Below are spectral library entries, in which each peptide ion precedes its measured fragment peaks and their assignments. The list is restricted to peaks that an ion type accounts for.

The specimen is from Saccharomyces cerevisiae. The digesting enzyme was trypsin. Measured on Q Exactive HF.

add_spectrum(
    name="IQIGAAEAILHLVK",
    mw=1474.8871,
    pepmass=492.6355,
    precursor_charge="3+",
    Mz=[102.055, 110.072, 129.102, 130.087, 147.113, 200.102, 214.155, 225.123, 242.150, 246.182, 272.124, 350.218, 359.265, 364.234, 435.268, 452.782, 463.301, 477.321, 496.323, 609.405, 722.489, 793.528, 922.563, 993.594, 1121.656, 1122.657],
    h=[17, 23, 33, 31, 43, 20, 30, 34, 100, 14, 16, 15, 18, 39, 15, 6, 7, 5, 37, 38, 25, 33, 18, 15, 11, 12],
    assignment=["immonium E", "immonium H", "y1-H2O", "y1-NH3", "y1", "int(GAA)", "a2", "b2-NH3", "b2", "y2", "int(AAE)", "int(HLV)", "y3", "int(ILH)", "int(AILH)", "y8-H2O^2", "int(LHLV)", "int(ILHL)", "y4", "y5", "y6", "y7", "y8", "y9", "y11", "y11 M+1"]
)
Assignment confidence: secure

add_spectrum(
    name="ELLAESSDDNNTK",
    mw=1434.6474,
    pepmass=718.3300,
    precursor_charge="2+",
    Mz=[102.055, 129.102, 130.086, 147.113, 157.133, 173.092, 185.128, 199.180, 201.086, 215.138, 216.098, 225.123, 227.174, 243.133, 248.160, 270.108, 288.118, 314.170, 338.206, 345.177, 356.217, 362.203, 409.243, 427.256, 459.219, 476.246, 574.245, 591.272, 689.268, 706.296, 776.304, 793.331, 862.348, 863.338, 880.362, 991.391, 1009.406, 1062.435, 1063.422, 1080.441, 1176.508, 1193.526],
    h=[10, 11, 4, 9, 15, 5, 19, 4, 16, 100, 3, 18, 3, 88, 7, 2, 2, 10, 33, 5, 16, 10, 6, 4, 6, 19, 3, 17, 2, 12, 4, 20, 5, 7, 48, 14, 30, 4, 6, 37, 3, 12],
    assignment=["a1", "y1-H2O", "y1-NH3", "y1", "int(LA-CO)", "int(AE-CO)", "int(LA)", "int(LL-CO)", "int(AE)", "a2", "int(NT)", "b2-H2O", "int(LL)", "b2", "y2", "int(AES-H2O)", "int(AES)", "int(LAE)", "b3-H2O", "y3-NH3", "b3", "y3", "b4-H2O", "b4", "y4-NH3", "y4", "y5-NH3", "y5", "y6-NH3", "y6", "y7-NH3", "y7", "y8-H2O", "y8-NH3", "y8", "y9-H2O", "y9", "y10-H2O", "y10-NH3", "y10", "y11-NH3", "y11"]
)
Assignment confidence: secure

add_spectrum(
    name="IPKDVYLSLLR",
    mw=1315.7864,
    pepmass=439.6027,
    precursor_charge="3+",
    Mz=[136.076, 158.092, 173.129, 175.119, 183.149, 199.180, 201.123, 211.144, 226.155, 227.176, 271.177, 288.203, 341.183, 401.287, 488.318, 601.403, 603.312, 688.405, 716.392, 764.461, 863.537, 978.557],
    h=[80, 8, 12, 47, 58, 8, 30, 24, 15, 8, 16, 24, 12, 20, 100, 37, 10, 9, 17, 15, 9, 28],
    assignment=["immonium Y", "y1-NH3", "int(LS-CO)", "y1", "a2", "int(LL-CO)", "int(LS)", "b2", "int(PK)", "int(LL)", "y2-NH3", "y2", "int(PKD)", "y3", "y4", "y5", "int(PKDVY)", "a6", "b6", "y6", "y7", "y8"]
)
Assignment confidence: secure